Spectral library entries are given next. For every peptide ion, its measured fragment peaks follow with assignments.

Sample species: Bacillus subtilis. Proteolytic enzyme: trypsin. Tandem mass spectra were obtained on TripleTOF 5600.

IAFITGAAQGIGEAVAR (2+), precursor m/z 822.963
84.038 -- 69;
84.079 -- 38;
86.093 -- 92;
110.067 -- 56;
112.046 -- 38;
120.073 -- 77;
130.053 -- 46;
136.059 -- 56;
136.077 -- 46;
152.055 -- 38;
159.088 -- 46;
175.118 -- 77 <y1>;
185.091 -- 39;
185.125 -- 54 <b2>;
197.114 -- 41;
214.088 -- 43;
226.117 -- 38;
230.119 -- 56;
236.103 -- 39;
242.128 -- 41;
267.112 -- 77;
284.145 -- 38;
286.177 -- 38;
287.173 -- 56;
294.115 -- 31;
301.142 -- 51;
312.043 -- 35;
320.148 -- 48;
331.138 -- 33;
332.192 -- 46 <b3>;
339.155 -- 87;
342.129 -- 39;
359.164 -- 46;
368.151 -- 54;
389.214 -- 31;
416.262 -- 77 <y4>;
430.207 -- 43;
433.238 -- 33;
440.202 -- 33;
454.215 -- 31;
465.312 -- 54;
468.220 -- 46;
469.151 -- 33;
470.185 -- 39;
490.166 -- 31;
490.275 -- 33;
506.272 -- 25;
516.272 -- 31;
545.292 -- 31;
549.247 -- 31;
558.318 -- 27;
561.329 -- 25;
581.278 -- 25;
602.334 -- 54 <y6>;
705.358 -- 31;
737.394 -- 31;
753.362 -- 23;
772.435 -- 77 <y8>;
805.381 -- 54;
807.370 -- 23;
876.449 -- 23;
895.448 -- 25;
899.430 -- 25;
900.505 -- 54 <y9>;
952.438 -- 23;
971.540 -- 54 <y10>;
995.467 -- 33;
1082.592 -- 39 <b12-H2O>;
1099.576 -- 31 <y12>;
1099.616 -- 85;
1099.689 -- 25;
1200.630 -- 46 <y13>;
1200.689 -- 100;
1295.707 -- 15 <y14-H2O>;
1313.735 -- 31 <y14>
Probability correct: 99%